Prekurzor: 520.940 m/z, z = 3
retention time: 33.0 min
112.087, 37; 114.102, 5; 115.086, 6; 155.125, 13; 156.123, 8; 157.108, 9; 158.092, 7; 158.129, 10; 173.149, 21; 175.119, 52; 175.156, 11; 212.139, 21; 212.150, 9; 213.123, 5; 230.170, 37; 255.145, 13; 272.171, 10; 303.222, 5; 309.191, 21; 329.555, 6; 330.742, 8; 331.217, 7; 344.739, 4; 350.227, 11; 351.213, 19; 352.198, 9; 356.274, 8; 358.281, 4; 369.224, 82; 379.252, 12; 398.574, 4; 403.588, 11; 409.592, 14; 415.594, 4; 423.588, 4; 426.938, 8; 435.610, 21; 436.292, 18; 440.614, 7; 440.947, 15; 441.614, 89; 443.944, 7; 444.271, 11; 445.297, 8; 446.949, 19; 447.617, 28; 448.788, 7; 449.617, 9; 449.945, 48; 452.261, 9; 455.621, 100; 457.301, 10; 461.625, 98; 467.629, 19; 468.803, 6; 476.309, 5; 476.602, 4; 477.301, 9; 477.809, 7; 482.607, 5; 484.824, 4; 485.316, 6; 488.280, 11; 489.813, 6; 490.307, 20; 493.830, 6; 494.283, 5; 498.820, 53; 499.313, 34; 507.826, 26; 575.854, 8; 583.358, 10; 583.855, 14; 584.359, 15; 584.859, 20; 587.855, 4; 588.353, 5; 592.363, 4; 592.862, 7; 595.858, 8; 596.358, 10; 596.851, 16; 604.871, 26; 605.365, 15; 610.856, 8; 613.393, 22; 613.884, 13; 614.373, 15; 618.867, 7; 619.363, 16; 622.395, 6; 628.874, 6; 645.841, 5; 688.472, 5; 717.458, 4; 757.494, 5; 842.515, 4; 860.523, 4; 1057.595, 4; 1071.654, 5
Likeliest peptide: [TMT6plex]-TK[TMT6plex]S[Phospho]RT[Phospho]PPR
Estimated probability: 0.99
Modifications: a TMT 6/10/11-plex tag on the N-terminus, a TMT 6/10/11-plex tag on K2, phosphorylation on S3 and phosphorylation on T5
Elemental formula: C55[13C]8H113N17[15N]2O22P2
Calculated mass: 1559.7992 Da
Matched intensity: 22%
Protein match: Serine/arginine repetitive matrix protein 2 (SRRM2, Q9UQ35)
Order not shown by the fragments: S3-T5
Fragment annotation:
| m/z | ion |
|---|---|
| 112.087 | imm(R-NH3) |
| 157.108 | y(1)-H2O |
| 158.092 | y(1)-NH3 |
| 175.119 | y(1) |
| 230.170 | cleaved tag |
| 255.145 | y(2)-NH3 |
| 272.171 | y(2) |
| 303.222 | a(1) |
| 331.217 | b(1) |
| 344.739 | b(2)++ |
| 351.213 | y(3)-H2O |
| 352.198 | y(3)-NH3 |
| 369.224 | y(3) |
| 379.252 | b(3)-H3PO4++ |
| 452.261 | y(4)-H3PO4 |
| 457.301 | b(4)-H3PO4++ |
| 488.280 | parent-H3PO4+++ |
| 688.472 | b(2) |
| 757.494 | b(3)-H3PO4 |

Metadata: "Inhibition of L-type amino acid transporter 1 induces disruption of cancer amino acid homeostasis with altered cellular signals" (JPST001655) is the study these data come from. Species: Homo sapiens. Experimental condition: material: biliary tract cancer cells; strain: KKU-100; time: 15 min; extract: Fe(III)-IMAC phosphopeptide enrichment. The digest was prepared with trypsin. Instrument: Q Exactive.